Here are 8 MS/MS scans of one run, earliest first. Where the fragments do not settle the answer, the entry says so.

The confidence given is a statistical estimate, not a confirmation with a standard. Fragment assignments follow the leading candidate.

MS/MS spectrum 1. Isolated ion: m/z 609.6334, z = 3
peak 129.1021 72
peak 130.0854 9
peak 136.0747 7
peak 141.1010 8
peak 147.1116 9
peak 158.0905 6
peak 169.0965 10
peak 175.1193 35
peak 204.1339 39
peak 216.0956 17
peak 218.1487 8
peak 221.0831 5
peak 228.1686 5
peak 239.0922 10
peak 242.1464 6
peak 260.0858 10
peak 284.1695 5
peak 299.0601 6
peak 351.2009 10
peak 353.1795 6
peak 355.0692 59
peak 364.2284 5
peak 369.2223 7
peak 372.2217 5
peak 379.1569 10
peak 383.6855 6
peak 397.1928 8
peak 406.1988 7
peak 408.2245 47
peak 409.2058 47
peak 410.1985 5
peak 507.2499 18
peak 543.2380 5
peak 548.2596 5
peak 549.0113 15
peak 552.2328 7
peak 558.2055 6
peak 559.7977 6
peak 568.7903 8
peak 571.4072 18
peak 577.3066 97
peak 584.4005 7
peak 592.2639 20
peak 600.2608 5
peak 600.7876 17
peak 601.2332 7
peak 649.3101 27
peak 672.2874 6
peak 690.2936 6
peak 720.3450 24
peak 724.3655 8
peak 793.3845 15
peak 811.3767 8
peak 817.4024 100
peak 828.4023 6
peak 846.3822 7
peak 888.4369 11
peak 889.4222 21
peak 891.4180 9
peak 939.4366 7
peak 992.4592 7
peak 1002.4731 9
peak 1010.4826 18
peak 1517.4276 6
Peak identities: 147.1116 [y1 +K] | 218.1487 [y2 +A] | 548.2596 [y5 +NSE] | 649.3101 [y6 +T] | 720.3450 [y7 +A] | 817.4024 [y8 +P] | 409.2058 [y8^2] | 888.4369 [y9 +A] | 724.3655 [b7] | 811.3767 [b8 +S] | 406.1988 [b8^2] | 939.4366 [b9 +Q] | 1010.4826 [b10 +A] | 129.1021 [y1-H2O] | 130.0854 [y1-NH3] | 793.3845 [b8-H2O] | 397.1928 [b8-H2O^2] | 992.4592 [b10-H2O] | 600.2608 [internal-PATNSE]
Best match: KPPTANN(+0.98)SQAPATNSEAK (50%); or KPPTAN(+0.98)NSQAPATNSEAK (45%)

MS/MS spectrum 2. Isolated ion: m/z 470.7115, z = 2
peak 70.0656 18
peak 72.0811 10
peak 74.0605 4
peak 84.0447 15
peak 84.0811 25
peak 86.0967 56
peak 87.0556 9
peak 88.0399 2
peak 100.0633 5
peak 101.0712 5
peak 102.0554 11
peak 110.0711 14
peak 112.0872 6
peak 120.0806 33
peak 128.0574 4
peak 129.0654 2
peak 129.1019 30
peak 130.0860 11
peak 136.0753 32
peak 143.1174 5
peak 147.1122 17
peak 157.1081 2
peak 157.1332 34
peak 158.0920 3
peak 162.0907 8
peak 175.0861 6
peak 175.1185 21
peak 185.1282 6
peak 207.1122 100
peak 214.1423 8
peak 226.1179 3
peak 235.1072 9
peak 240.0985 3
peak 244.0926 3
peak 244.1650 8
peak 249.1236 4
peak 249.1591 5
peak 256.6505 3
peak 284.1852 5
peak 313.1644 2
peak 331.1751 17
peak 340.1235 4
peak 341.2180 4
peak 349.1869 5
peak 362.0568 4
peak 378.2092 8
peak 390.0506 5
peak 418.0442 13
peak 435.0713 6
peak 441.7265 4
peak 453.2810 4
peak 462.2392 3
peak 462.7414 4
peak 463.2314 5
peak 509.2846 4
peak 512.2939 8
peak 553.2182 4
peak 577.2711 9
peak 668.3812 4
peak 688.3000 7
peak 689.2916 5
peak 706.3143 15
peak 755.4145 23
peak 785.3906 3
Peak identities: 147.1122 [y1 +K] | 349.1869 [y2 +W(+15.99)] | 463.2314 [y3 +N] | 577.2711 [y4 +N] | 706.3143 [y5 +E] | 235.1072 [b2 +SF] | 129.1019 [y1-H2O] | 130.0860 [y1-NH3] | 331.1751 [y2-H2O] | 688.3000 [y5-H2O] | 689.2916 [y5-NH3] | 207.1122 [a2] | 84.0447 [imm. E-H2O] | 84.0811 [imm. K-NH3] | 87.0556 [imm. N] | 102.0554 [imm. E] | 120.0806 [imm. F]
Best match: SFENNW(+15.99)K (75%)

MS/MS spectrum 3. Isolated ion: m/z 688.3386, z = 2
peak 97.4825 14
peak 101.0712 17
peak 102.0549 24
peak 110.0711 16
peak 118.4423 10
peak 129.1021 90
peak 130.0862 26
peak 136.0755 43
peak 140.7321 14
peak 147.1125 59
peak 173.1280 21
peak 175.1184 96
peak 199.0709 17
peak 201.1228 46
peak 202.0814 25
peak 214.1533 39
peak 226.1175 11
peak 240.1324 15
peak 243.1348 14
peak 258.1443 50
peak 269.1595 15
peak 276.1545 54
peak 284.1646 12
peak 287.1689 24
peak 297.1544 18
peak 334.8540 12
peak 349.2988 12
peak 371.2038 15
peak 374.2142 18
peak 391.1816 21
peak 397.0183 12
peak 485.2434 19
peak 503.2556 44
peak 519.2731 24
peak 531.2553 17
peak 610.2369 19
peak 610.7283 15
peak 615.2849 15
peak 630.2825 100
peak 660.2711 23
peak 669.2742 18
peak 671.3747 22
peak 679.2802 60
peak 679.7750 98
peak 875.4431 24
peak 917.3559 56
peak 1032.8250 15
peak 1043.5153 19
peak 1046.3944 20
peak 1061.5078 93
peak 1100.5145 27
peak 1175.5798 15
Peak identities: 147.1125 [y1 +K] | 276.1545 [y2 +E] | 391.1816 [y3 +D] | 519.2731 [y4 +K] | 875.4431 [y7 +N(+0.98)QI] | 1061.5078 [y9 +GE] | 531.2553 [y9^2] | 202.0814 [b3 +GGS] | 1100.5145 [b11] | 615.2849 [b12^2 +E] | 129.1021 [y1-H2O] | 130.0862 [y1-NH3] | 258.1443 [y2-H2O] | 297.1544 [b4-H2O] | 101.0712 [imm. Q] | 102.0549 [imm. E]
Best match: GGSLGEN(+0.98)QIKDEK (80%); or GGSLGENQ(+0.98)IKDEK (20%)

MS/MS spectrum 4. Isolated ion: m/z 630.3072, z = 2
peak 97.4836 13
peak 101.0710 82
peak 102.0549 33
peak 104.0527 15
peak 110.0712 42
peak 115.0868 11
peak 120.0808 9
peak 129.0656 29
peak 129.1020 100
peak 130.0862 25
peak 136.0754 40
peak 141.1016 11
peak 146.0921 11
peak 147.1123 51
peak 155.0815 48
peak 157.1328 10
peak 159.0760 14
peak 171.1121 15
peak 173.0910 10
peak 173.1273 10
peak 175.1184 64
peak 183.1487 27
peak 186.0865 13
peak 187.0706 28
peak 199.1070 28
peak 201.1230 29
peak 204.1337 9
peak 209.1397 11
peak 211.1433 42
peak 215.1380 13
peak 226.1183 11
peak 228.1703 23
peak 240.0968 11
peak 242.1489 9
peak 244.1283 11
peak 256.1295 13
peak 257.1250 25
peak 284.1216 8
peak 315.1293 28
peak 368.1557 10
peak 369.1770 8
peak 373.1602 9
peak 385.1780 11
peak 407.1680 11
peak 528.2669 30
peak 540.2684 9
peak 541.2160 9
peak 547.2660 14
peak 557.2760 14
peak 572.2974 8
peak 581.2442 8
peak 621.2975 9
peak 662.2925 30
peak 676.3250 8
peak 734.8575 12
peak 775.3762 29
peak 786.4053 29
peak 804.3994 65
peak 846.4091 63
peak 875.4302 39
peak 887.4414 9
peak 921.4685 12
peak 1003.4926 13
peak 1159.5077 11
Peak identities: 175.1184 [y1 +R] | 547.2660 [y4 +C(+71.04)TP] | 662.2925 [y5 +D] | 775.3762 [y6 +L] | 846.4091 [y7 +A] | 187.0706 [b2 +GE] | 315.1293 [b3 +Q] | 528.2669 [y9-H2O^2] | 159.0760 [a2] | 621.2975 [precursor-H2O^2] | 101.0710 [imm. Q] | 102.0549 [imm. E]
Best match: GEQVALDC(+71.04)TPR (70%)

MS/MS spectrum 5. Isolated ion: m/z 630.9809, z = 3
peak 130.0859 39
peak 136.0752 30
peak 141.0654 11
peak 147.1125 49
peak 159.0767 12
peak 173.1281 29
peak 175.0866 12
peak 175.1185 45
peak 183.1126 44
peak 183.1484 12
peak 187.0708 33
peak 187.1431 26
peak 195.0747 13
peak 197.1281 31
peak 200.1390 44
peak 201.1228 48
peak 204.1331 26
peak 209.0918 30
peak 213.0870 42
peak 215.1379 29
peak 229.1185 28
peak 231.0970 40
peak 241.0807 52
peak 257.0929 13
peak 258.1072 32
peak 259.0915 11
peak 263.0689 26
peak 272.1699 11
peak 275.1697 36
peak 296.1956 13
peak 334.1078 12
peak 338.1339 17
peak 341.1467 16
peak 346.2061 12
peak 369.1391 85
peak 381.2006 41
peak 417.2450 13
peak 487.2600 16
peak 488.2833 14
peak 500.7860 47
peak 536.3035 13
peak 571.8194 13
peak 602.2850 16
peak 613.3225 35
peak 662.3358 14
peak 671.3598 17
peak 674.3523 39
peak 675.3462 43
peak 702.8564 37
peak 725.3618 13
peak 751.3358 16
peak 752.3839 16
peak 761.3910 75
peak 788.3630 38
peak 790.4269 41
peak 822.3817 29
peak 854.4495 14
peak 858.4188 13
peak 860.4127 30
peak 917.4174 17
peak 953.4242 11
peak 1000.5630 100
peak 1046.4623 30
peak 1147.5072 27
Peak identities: 147.1125 [y1 +K] | 662.3358 [y6] | 790.4269 [y7 +K] | 1000.5630 [y9 +PI] | 500.7860 [y9^2] | 536.3035 [y10^2 +A] | 571.8194 [y11^2 +A] | 702.8564 [y13^2 +M(+15.99)D] | 752.3839 [y14^2 +V] | 259.0915 [b2 +EE] | 130.0859 [y1-NH3] | 241.0807 [b2-H2O] | 369.1391 [b3-H2O] | 231.0970 [a2] | 258.1072 [internal-DAA] | 334.1078 [internal-M(+15.99)DA]
Best match: EEQVM(+15.99)DAAPIKEEGSLK isolated at M+1 (99%)
Elemental formula: C79H132N20O31S
Cleavages seen: 9 of 16
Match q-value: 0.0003

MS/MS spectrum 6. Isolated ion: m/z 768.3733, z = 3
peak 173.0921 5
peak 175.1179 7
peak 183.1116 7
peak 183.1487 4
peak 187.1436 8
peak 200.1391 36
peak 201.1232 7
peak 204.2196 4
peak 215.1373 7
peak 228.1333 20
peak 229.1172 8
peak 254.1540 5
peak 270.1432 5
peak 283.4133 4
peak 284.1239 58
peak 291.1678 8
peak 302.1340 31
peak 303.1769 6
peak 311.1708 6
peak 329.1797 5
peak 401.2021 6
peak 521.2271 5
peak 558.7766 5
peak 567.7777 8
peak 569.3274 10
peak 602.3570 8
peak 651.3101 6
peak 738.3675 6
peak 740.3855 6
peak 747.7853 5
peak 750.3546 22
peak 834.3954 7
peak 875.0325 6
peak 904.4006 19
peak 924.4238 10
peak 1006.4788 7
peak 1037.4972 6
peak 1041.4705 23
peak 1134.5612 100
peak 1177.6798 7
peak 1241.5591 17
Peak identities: 175.1179 [y1 +R] | 904.4006 [y7] | 1041.4705 [y8 +H] | 521.2271 [y8^2] | 1241.5591 [y10 +SL] | 228.1333 [b2 +NL] | 329.1797 [b3 +T] | 311.1708 [b3-H2O] | 200.1391 [a2]
Best match: NLTLETEM(+15.99)LSLHDELDQER isolated at M+1 (75%)

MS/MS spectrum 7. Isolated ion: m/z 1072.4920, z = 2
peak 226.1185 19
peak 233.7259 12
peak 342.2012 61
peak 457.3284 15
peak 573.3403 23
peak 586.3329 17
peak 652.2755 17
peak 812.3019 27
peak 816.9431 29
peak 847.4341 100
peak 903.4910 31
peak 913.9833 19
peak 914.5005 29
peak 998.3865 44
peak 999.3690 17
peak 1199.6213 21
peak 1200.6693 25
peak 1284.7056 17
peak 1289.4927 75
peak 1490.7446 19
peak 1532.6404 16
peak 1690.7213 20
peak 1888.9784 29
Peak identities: 652.2755 [y6] | 812.3019 [y7 +C(+57.02)] | 998.3865 [y8 +W] | 1289.4927 [y10 +YQ] | 342.2012 [b3 +IID]
Best match: IIDLGTEIYQWC(+57.02)GSSC(+57.02)NK (90%)
Elemental formula: C92H142N24O31S2
Cleavages seen: 5 of 17
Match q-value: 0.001

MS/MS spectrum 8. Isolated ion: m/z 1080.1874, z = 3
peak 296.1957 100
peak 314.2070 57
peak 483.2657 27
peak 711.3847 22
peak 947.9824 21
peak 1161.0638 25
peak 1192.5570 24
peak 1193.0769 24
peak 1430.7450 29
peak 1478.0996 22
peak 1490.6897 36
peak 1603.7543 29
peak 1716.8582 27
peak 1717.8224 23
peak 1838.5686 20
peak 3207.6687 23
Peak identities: 483.2657 [y5] | 1490.6897 [y13] | 1716.8582 [y15 +LL] | 314.2070 [b3 +VTL] | 296.1957 [b3-H2O]
Best match: VTLVAEENPFSM(+15.99)GMLLSE(+14.02)EC(+57.02)FILDHGAAK (15%); or VTLVAEENPFSM(+15.99)GMLLSEE(+14.02)C(+57.02)FILDHGAAK (15%); or VTLVAEENPFSMGM(+15.99)LLSE(+14.02)EC(+57.02)FILDHGAAK (5%)

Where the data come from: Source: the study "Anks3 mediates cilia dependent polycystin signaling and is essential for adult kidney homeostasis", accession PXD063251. Sample species: Mus musculus. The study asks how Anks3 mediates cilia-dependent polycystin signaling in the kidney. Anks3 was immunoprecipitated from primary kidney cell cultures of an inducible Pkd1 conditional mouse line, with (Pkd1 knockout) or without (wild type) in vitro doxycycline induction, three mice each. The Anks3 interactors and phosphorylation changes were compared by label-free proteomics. Enzyme: trypsin. The mass spectrometer was Q Exactive Plus.